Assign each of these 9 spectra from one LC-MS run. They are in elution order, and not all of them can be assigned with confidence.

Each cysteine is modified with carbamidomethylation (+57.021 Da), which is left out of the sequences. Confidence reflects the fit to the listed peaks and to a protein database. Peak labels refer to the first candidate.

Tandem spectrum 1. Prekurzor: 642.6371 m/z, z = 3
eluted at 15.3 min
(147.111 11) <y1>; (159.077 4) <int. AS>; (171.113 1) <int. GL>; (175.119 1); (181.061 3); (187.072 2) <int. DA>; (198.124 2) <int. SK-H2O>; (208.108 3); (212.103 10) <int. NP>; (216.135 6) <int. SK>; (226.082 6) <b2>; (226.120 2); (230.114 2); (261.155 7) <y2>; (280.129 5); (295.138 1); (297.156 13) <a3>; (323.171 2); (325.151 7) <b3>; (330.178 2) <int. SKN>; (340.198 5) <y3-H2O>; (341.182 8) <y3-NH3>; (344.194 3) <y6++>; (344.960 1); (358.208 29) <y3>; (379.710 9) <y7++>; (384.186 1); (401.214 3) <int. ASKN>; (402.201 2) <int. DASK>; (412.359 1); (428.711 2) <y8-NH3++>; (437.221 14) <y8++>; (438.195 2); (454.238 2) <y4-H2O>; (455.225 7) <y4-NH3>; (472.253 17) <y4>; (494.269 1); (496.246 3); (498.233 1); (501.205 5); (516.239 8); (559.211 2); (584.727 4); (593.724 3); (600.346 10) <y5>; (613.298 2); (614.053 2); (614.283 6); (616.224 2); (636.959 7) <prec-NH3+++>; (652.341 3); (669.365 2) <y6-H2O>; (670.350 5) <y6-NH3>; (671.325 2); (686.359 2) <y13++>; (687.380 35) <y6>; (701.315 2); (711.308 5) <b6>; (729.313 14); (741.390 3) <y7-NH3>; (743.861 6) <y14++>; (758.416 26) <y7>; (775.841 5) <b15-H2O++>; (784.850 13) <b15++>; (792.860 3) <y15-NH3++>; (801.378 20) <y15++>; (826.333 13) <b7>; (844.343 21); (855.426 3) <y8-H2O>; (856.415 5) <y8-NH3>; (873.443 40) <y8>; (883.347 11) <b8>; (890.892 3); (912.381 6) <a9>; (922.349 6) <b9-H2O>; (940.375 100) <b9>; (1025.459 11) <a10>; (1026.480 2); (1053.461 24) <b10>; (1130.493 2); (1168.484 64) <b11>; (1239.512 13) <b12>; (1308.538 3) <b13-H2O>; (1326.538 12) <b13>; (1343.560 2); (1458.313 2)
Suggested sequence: [-18.0106]-ENVDDRDGGLDASKNPNK
Probability correct: 75%
Other contenders: another sequence or form, probability 25%

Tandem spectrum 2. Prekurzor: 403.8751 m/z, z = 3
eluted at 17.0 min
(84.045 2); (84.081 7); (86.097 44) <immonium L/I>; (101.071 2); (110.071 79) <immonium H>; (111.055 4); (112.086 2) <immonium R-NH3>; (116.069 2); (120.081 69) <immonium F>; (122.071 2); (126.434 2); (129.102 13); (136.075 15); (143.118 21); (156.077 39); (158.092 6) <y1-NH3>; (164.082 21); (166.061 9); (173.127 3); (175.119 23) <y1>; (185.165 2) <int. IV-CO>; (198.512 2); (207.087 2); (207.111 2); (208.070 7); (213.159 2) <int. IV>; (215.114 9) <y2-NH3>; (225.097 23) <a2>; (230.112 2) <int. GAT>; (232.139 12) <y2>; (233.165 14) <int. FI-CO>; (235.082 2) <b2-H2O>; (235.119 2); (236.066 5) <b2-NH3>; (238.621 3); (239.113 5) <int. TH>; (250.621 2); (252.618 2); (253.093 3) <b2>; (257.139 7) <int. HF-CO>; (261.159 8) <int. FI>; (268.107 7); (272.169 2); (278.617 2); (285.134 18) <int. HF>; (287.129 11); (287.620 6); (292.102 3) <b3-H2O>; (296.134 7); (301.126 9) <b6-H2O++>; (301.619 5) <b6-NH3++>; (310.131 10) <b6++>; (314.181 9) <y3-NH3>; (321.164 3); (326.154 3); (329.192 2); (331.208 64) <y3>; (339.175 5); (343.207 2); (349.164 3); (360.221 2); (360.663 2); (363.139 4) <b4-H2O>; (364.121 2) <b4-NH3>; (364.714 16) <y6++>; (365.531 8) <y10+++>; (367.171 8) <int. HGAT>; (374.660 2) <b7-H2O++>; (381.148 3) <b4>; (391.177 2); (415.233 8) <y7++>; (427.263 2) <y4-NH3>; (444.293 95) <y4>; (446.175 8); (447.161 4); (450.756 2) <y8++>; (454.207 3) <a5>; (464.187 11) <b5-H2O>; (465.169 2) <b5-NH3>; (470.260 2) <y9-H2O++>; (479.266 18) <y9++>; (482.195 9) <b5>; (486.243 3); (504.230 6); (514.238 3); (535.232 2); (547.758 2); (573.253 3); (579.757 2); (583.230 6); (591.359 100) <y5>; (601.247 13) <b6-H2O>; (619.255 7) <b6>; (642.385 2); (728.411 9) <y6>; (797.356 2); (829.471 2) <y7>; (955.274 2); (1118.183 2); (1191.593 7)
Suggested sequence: N[+0.9840]HGATHFIVGR
Probability correct: 99%
Other contenders: none
Theoretical neutral mass: 1208.6051 Da; Matched intensity: 73%; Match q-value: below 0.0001

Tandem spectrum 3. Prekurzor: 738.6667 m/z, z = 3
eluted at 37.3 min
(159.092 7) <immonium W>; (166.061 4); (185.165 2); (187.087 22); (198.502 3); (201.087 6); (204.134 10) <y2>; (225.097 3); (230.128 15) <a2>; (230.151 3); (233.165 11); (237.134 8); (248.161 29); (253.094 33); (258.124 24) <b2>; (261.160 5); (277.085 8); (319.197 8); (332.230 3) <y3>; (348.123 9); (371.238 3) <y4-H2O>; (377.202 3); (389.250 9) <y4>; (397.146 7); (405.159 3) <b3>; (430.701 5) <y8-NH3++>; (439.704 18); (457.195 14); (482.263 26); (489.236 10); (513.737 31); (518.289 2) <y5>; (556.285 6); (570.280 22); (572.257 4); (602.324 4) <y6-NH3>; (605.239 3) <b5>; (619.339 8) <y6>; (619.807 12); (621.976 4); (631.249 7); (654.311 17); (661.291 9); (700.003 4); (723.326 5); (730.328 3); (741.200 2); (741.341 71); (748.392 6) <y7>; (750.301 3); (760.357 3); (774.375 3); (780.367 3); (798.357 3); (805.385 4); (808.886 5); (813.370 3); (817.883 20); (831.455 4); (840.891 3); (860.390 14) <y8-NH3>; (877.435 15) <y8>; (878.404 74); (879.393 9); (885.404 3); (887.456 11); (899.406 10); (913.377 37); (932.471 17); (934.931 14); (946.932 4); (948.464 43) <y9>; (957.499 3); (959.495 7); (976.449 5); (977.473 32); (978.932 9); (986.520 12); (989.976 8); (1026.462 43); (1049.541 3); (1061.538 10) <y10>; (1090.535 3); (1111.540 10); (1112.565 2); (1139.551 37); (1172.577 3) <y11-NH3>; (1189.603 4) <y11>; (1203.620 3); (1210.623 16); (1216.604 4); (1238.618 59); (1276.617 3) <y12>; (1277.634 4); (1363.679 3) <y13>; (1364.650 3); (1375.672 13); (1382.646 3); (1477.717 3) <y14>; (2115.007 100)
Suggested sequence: AWM[+15.9949]EAMNSSQIAEETEGKGK selected as M+1
Probability correct: 55%
Other contenders: AWM[+15.9949]EAMN[+0.9840]SSQIAEETEGKGK, probability 40%
Deamidation and a 13C precursor both add about 1 Da.

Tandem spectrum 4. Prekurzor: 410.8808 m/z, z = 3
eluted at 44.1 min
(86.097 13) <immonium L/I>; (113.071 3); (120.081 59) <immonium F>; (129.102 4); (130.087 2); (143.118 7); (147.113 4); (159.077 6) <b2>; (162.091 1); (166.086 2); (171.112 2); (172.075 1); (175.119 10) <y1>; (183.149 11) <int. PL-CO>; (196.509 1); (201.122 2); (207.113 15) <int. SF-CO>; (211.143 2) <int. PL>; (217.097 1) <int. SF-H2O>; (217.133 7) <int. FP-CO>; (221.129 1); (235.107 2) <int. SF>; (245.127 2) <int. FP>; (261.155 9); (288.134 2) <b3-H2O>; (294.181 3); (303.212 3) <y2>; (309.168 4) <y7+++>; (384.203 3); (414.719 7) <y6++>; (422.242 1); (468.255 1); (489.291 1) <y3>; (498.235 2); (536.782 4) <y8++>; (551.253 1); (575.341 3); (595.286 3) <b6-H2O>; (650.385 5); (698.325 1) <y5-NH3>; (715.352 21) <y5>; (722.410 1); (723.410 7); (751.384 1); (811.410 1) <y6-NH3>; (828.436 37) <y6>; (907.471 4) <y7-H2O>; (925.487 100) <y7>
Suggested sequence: ASFPLD[-18.0106]EWKR
Probability correct: 85%
Other contenders: another sequence or form, probability 15%
Theoretical neutral mass: 1229.6193 Da; Matched intensity: 82%; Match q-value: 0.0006

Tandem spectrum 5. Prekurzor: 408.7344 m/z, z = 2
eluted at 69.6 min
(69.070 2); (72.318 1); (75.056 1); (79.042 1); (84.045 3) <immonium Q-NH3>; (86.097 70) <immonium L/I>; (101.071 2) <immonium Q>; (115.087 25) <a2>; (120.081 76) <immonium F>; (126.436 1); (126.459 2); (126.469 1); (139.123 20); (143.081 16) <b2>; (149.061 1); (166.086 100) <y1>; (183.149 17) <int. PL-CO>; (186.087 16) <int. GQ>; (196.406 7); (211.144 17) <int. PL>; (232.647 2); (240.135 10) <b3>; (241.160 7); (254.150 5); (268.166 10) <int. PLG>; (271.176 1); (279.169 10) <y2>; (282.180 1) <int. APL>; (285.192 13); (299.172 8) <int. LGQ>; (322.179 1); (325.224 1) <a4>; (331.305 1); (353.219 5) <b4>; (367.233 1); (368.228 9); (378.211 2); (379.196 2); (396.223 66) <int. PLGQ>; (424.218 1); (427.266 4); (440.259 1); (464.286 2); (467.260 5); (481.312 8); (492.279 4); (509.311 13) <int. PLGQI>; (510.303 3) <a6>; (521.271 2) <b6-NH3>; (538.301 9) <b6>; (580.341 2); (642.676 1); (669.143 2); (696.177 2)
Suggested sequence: AAPLGQIF
Probability correct: 95%
Other contenders: none
Theoretical neutral mass: 815.4541 Da; Matched intensity: 81%; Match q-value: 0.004; Termini: one end was not made by the enzyme

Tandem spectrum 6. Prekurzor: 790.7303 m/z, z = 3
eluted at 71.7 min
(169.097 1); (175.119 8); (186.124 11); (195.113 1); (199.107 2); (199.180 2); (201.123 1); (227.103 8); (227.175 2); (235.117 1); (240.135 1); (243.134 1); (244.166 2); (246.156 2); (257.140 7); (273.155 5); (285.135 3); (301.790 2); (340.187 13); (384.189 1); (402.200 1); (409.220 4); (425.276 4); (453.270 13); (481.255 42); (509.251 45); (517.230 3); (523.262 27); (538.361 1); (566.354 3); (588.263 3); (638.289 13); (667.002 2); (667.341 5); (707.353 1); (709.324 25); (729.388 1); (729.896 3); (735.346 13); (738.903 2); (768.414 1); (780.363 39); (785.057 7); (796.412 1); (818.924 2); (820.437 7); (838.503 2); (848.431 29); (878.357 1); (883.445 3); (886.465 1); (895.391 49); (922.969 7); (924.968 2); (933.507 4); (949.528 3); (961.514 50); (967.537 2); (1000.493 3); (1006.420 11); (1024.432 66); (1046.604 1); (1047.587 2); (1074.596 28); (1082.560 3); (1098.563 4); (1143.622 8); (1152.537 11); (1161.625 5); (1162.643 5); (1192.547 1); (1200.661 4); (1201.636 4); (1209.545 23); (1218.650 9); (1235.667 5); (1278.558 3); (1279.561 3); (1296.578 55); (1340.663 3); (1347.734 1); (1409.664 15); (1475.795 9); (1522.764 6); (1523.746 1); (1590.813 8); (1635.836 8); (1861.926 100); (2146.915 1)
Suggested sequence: no peptide assigned

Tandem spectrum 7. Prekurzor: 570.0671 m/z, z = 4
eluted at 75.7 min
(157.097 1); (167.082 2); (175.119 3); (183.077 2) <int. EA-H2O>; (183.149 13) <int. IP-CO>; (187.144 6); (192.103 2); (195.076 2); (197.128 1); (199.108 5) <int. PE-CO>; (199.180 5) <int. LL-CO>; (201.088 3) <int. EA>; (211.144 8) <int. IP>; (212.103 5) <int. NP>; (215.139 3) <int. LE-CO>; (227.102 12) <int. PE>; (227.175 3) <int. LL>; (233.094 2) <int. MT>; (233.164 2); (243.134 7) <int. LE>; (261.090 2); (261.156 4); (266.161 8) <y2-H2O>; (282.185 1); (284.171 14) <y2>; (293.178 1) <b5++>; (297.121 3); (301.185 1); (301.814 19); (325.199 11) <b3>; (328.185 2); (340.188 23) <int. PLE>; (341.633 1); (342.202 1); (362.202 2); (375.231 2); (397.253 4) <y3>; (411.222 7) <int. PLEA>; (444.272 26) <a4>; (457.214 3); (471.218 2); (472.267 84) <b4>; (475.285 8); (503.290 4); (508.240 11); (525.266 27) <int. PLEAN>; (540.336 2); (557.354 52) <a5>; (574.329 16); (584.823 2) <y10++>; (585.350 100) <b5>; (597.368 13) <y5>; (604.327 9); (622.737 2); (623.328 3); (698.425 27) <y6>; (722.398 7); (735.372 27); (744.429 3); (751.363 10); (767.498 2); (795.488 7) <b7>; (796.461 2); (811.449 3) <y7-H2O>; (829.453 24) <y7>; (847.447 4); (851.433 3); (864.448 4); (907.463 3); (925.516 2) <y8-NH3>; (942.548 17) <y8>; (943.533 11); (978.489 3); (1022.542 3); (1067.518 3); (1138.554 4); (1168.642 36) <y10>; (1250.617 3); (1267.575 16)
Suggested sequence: RPAFIPLEANPELMTSLLHK
Probability correct: 99%
Other contenders: none
Theoretical neutral mass: 2276.2351 Da; Matched intensity: 71%; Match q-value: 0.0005; Termini: one end was not made by the enzyme

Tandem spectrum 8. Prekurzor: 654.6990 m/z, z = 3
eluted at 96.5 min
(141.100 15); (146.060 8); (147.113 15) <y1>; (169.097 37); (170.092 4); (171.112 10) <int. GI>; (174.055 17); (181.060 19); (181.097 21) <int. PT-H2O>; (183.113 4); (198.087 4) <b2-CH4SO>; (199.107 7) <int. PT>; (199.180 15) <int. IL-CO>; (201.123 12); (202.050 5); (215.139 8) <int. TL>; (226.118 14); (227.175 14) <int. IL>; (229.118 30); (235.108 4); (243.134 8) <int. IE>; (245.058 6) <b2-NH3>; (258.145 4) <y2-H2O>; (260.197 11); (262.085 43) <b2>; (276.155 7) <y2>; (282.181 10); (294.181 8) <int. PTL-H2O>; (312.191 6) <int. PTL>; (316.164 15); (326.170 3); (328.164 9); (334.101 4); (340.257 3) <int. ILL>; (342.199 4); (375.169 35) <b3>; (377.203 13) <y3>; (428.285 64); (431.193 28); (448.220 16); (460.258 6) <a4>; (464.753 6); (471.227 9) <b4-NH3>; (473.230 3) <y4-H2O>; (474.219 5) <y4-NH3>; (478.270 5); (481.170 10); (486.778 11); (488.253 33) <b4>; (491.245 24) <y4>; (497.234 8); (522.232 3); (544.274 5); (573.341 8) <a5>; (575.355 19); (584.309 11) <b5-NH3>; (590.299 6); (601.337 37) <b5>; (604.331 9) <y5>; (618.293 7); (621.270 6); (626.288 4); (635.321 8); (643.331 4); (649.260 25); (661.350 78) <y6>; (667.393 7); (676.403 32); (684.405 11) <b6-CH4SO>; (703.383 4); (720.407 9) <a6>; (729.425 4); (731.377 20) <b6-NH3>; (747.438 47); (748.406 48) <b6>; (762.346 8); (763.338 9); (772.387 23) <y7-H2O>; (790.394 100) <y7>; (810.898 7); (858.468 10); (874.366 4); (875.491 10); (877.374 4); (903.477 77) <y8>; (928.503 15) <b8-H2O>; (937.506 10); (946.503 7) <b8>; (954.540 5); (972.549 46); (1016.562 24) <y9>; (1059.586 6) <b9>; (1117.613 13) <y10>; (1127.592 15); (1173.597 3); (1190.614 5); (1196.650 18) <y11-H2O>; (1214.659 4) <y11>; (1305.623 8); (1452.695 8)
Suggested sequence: NM[+15.9949]ILLFPTLIEGINTEK
Probability correct: 90%
Other contenders: none
Theoretical neutral mass: 1961.0544 Da; Matched intensity: 54%; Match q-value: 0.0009

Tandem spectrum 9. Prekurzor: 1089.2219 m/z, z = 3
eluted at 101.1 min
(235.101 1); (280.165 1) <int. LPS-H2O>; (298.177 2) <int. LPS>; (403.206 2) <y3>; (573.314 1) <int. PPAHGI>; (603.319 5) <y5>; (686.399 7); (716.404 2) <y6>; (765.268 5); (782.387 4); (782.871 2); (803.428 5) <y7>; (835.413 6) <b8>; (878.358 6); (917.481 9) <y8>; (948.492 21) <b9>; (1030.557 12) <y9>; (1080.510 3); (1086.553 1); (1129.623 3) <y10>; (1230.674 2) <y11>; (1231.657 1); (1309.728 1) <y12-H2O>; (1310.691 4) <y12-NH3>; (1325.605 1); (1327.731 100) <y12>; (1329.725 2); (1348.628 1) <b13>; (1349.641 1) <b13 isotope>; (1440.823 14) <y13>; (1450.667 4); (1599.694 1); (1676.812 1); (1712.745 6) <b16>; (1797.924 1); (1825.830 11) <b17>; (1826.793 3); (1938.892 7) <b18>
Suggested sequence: DFPPAHGILPSSESM[+31.9898]NIIPTVLNSISLNNR
Probability correct: 35%
Other contenders: another sequence or form, probability 65%

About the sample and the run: Source organism: Sordaria macrospora. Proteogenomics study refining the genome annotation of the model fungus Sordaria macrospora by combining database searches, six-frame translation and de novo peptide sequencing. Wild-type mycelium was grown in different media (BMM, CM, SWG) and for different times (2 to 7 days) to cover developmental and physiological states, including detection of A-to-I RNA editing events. Sample details: strain: R19027 (wild type); genotype: wild type; genome: PRJNA391581; material: mycelium; time: 7 days; medium: BMM liquid medium; method: trypsin digestion, pH 8. Proteolytic enzyme: trypsin.